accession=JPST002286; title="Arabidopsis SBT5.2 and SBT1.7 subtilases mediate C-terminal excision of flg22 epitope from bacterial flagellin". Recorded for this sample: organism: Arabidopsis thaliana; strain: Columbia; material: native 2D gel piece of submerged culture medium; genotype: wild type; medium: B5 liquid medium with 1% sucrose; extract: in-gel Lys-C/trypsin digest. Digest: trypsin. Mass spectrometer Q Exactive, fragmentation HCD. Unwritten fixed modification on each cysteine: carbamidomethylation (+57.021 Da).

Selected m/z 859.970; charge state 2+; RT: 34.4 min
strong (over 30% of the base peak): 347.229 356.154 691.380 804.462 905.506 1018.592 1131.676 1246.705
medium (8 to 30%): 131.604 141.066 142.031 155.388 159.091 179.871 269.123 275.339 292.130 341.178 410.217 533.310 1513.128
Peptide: GTQSVDILTLSAWSLK (very high)
PTMs: none; Monoisotopic mass: 1717.9251 Da; Matched intensity: 77%; Bond coverage: 8 of 15; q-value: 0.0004; Precursor neutral mass: 1717.925 Da; Residues whose order the peaks leave open: G1-V5, S11-A12, S14-K16
Assignments: y3 +SLK (347.23), y4 +W (533.31), y6 +SA (691.38), y7 +L (804.46), y8 +T (905.51), y9 +L (1018.59), y10 +I (1131.68), y11 +D (1246.71), b2-H2O (141.07), b3-H2O (269.12), b4-H2O (356.15), imm W (159.09)